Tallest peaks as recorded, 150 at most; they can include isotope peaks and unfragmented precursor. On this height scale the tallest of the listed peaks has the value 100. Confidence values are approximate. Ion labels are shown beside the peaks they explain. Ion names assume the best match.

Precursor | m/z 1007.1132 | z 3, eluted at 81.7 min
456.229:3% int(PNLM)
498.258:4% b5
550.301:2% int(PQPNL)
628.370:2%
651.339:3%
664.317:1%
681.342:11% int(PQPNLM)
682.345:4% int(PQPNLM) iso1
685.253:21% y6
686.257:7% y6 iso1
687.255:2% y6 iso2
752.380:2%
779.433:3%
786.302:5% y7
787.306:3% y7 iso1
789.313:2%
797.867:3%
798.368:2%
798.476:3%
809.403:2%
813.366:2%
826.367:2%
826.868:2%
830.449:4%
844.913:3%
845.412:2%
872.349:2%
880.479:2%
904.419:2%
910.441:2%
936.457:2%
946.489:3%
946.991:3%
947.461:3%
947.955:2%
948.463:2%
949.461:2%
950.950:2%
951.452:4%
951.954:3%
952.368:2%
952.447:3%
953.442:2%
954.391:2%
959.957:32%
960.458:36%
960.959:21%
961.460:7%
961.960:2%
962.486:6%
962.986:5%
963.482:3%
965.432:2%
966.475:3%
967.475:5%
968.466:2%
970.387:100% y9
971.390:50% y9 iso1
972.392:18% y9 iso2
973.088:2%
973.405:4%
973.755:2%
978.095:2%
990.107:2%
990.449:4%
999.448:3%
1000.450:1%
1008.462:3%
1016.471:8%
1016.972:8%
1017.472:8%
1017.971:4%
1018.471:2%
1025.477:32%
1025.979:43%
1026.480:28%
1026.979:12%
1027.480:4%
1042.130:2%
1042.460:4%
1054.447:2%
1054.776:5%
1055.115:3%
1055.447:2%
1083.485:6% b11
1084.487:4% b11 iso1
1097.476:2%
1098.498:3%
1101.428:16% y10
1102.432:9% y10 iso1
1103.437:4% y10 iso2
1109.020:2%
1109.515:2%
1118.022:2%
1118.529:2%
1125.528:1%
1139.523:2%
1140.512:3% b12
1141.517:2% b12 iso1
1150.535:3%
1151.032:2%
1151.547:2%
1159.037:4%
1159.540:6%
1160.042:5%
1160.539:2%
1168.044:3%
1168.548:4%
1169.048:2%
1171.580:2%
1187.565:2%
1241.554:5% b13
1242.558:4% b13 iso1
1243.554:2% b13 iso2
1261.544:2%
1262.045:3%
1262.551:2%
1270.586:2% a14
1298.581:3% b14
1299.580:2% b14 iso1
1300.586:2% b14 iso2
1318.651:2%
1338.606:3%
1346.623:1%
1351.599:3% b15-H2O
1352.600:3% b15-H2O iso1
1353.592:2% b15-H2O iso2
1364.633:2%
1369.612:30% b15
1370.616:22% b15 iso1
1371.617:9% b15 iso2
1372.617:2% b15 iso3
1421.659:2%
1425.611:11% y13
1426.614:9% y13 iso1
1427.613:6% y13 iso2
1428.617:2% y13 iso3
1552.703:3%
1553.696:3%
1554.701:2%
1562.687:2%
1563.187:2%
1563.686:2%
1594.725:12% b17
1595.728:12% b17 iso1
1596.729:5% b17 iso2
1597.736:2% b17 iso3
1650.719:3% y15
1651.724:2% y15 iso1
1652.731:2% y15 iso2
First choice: TEPGIGPEGNMGTGAPQPNLMPSTPDSGM(+15.99)Y - high
Mods: oxidation on M29
Calculated mass: 3018.3045 Da
Error: +4.4 ppm
Bonds covered: 11 of 29
Protein's organism: Mus musculus
Precursor neutral mass: 3018.318 Da
Order not fixed by the main ion series: T1-I5, G6-M11, P16-Q17, P18-L20, P22-S23, P25-Y30

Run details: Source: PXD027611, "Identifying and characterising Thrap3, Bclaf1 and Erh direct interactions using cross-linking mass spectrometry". organism=Mus musculus. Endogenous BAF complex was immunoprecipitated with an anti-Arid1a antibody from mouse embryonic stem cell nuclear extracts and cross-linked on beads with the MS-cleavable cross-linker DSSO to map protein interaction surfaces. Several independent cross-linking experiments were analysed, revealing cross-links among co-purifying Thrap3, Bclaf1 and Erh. The proteins underwent trypsin digestion. Mass spectrometer: Orbitrap Fusion Lumos. Fragmentation method: CID.